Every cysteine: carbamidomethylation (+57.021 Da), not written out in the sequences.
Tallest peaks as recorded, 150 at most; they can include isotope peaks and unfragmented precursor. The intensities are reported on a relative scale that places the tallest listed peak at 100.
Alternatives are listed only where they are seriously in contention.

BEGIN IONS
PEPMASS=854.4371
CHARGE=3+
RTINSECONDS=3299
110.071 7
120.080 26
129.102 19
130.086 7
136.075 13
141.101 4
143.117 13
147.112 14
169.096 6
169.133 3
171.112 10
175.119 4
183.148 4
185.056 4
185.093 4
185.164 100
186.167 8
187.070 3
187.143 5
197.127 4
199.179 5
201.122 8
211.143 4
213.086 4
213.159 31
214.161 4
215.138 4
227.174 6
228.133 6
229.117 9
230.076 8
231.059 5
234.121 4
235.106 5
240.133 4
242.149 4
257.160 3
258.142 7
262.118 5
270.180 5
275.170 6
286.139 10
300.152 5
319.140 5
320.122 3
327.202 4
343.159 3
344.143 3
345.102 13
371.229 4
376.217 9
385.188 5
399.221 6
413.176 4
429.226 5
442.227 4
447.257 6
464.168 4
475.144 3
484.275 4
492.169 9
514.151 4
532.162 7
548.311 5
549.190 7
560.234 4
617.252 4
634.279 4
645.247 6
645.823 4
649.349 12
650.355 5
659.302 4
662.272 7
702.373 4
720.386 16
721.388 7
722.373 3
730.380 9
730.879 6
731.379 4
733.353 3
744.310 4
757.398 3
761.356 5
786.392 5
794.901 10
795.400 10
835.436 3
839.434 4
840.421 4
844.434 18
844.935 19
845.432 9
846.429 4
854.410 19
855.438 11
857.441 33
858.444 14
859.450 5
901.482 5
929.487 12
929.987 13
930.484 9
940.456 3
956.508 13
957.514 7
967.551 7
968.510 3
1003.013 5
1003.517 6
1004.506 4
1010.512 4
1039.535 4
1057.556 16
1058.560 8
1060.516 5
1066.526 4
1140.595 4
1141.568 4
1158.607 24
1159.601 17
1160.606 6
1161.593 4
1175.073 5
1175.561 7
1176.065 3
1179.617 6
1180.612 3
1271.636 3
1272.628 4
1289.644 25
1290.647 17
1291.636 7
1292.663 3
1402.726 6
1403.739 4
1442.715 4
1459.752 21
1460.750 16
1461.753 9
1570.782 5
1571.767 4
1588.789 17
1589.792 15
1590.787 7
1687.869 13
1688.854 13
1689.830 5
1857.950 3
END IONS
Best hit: VINDN(+0.98)FGIVEGLMTTVHATTATQK
Confidence in the match: good, 95%
Also possible: none found
Modifications: deamidation on N5
Chemical formula: C111H181N29O38S
Calculated mass: 2560.2843 Da
Precursor error: +2.0 ppm
Matched intensity: 73%
What each peak is: y1 = 147.112, y2 = 275.170, y3 = 376.217, y4 = 447.257, y6 = 649.349, y7 = 720.386, y8 = 857.441, y8 2+ = 429.226, y9 = 956.508, y10 = 1057.556, y11 = 1158.607, y12 = 1289.644, y13 = 1402.726, y14 = 1459.752, y14 2+ = 730.380, y15 = 1588.789, y15 2+ = 794.901, y16 = 1687.869, y16 2+ = 844.434, y18 = 1857.950, y18 2+ = 929.487, y19 2+ = 1003.013, y22 2+ = 1175.073, b2 = 213.159, b3 = 327.202, b4 = 442.227, b12 = 1272.628, y1-H2O = 129.102, y1-NH3 = 130.086, y2-H2O = 257.160, y2-NH3 = 258.142, y7-H2O = 702.373, y8-H2O = 839.434, y8-NH3 = 840.421, y11-H2O = 1140.595, y12-H2O = 1271.636, y14-NH3 = 1442.715, y15-H2O = 1570.782, y15-NH3 = 1571.767, y15-NH3 2+ = 786.392, y16-H2O 2+ = 835.436, b7-NH3 = 744.310, a2 = 185.164, internal GI-CO = 143.117, internal GI = 171.112, internal EG = 187.070, internal TV = 201.122, internal IN = 228.133, internal VE = 229.117, internal ND = 230.076, internal DN(+0.98) = 231.059, internal GIV = 270.180, internal VEG = 286.139, internal EGL = 300.152, internal N(+0.98)FG = 320.122, internal IND = 343.159, internal NDN(+0.98) = 345.102, internal GIVE = 399.221, internal NDN(+0.98)F = 492.169, imm(H) = 110.071, imm(F) = 120.080, a2 isotope = 186.167, b2 isotope = 214.161, y6 isotope = 650.355, y7 isotope = 721.388, y14 2+ isotope = 730.879, y14 2+ 2nd isotope = 731.379, y15 2+ isotope = 795.400, y16 2+ isotope = 844.935, y16 2+ 2nd isotope = 845.432, y8 isotope = 858.444, y8 2nd isotope = 859.450, y18 2+ isotope = 929.987, y18 2+ 2nd isotope = 930.484, y9 isotope = 957.514, y19 2+ isotope = 1003.517, y10 isotope = 1058.560, y11 isotope = 1159.601, y11 2nd isotope = 1160.606, y12 isotope = 1290.647, y13 isotope = 1403.739, y14 isotope = 1460.750, y14 2nd isotope = 1461.753, y15 isotope = 1589.792, y15 2nd isotope = 1590.787

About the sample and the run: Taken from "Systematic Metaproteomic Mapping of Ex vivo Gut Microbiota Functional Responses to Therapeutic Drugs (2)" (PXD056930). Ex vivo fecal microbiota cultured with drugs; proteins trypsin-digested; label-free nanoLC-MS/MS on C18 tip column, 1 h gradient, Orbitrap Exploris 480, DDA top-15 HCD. Sample conditions: organism: human gut metagenome; material: feces (ex vivo cultured gut microbiota). The peptides result from digestion with trypsin. Instrument = Orbitrap Exploris 480; fragmentation = HCD.